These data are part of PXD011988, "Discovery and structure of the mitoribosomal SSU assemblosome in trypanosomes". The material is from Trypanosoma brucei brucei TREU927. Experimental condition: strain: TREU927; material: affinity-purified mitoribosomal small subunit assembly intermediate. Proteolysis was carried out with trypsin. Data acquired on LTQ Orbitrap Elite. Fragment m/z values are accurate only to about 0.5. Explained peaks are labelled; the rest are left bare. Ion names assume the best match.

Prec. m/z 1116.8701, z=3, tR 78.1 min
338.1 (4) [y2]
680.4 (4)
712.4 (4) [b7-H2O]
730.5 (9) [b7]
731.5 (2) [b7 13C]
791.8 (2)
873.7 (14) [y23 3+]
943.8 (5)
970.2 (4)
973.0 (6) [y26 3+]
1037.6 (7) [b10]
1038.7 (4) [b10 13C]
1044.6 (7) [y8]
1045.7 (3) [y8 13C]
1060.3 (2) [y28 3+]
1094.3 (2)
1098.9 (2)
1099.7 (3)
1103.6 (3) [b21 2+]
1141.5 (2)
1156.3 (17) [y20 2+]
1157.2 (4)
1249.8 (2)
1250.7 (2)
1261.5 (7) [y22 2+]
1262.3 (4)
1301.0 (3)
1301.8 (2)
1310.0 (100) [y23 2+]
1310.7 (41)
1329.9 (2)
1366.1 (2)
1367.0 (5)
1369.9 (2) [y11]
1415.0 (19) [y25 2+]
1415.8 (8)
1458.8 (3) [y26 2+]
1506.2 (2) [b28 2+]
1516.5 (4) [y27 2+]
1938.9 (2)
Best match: AVFDSPLPPLPC(cam)DGSVN(deam)PDLLVGFSHYDYR 55%
Observed mass: 3347.588 Da